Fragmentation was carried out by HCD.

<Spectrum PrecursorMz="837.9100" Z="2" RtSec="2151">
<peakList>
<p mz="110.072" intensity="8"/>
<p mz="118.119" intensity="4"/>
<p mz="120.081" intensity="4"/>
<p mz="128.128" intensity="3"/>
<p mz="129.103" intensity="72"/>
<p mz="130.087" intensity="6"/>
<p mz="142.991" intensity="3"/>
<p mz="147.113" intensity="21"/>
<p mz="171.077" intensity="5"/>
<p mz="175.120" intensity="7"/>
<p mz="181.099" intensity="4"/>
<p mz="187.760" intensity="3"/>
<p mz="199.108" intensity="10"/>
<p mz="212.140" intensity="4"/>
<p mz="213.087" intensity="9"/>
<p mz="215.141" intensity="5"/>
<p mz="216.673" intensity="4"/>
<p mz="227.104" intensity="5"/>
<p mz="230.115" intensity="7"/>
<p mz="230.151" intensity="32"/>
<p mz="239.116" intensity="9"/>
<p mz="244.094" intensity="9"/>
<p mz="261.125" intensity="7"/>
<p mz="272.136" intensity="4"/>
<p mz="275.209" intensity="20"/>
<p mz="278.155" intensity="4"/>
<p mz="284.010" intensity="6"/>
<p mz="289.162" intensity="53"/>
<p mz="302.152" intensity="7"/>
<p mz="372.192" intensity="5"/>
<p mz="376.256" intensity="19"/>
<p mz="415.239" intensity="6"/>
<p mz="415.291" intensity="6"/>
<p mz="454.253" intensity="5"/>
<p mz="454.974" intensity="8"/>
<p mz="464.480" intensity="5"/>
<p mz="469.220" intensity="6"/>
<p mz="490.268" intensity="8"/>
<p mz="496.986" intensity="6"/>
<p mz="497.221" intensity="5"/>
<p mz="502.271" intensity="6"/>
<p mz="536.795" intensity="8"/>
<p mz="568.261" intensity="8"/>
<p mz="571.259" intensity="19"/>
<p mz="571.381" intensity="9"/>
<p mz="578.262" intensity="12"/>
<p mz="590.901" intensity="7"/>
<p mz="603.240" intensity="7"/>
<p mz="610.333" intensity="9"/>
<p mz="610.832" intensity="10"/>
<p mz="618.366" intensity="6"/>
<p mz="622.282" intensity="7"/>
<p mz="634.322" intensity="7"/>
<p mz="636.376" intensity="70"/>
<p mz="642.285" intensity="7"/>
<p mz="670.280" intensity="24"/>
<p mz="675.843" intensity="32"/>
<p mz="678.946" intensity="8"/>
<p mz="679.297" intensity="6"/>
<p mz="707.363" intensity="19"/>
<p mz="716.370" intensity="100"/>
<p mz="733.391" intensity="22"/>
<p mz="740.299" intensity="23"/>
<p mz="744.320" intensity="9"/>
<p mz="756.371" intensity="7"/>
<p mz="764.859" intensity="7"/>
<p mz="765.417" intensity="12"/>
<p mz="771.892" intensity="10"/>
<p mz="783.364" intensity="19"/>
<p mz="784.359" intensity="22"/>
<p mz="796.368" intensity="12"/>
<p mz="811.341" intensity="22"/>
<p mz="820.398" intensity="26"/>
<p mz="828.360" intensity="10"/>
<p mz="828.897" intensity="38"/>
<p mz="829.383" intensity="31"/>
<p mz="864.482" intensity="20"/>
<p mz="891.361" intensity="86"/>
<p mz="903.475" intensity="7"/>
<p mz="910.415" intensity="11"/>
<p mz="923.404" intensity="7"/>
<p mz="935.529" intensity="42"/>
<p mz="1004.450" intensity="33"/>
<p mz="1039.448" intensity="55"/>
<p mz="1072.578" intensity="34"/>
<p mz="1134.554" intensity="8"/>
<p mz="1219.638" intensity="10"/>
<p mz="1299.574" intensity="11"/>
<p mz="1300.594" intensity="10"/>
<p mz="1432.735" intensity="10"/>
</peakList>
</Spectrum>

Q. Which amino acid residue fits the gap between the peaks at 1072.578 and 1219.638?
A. The gap equals 147.060 and corresponds to phenylalanine (F), which has a residue mass of 147.068.

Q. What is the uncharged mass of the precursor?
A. From (m/z − 1.00728) × 2 we get 1673.805 Da.

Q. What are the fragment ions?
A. 147.113 = y1 +K, 275.209 = y2 +K, 376.256 = y3 +T, 636.376 = y5 +PY, 765.417 = y6 +E, 864.482 = y7 +V, 935.529 = y8 +A, 1072.578 = y9 +H, 536.795 = y9(2+), 1219.638 = y10 +F, 610.333 = y10(2+), 716.370 = y12(2+) +PD, 244.094 = b3 +GGE, 603.240 = b6 +PDF, 740.299 = b7 +H, 811.341 = b8 +A, 910.415 = b9 +V, 1039.448 = b10 +E, 1299.574 = b12 +PY, 764.859 = b14(2+) +TK, 129.103 = y1-H2O, 130.087 = y1-NH3, 618.366 = y5-H2O, 707.363 = y12-H2O(2+), 771.892 = y13-H2O(2+), 828.897 = precursor-H2O(2+), 829.383 = precursor-NH3(2+), 199.108 = internal-EP-CO, 212.140 = internal-TK-H2O, 213.087 = internal-PD, 227.104 = internal-EP, 230.151 = internal-TK, 261.125 = internal-PY, 490.268 = internal-PYTK, 110.072 = immonium H, 120.081 = immonium F, 610.832 = y10(2+) 13C

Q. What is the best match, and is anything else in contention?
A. GGEPDFHAVEPYTKK
Confidence: 99%

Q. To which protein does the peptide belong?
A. Signal transducer and activator of transcription 1-alpha/beta (STAT1, P42224), residues 623 to 637.

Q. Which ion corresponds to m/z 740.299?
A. m/z 740.299 represents b7, namely the first 7 residues (GGEPDFH), charge 1+.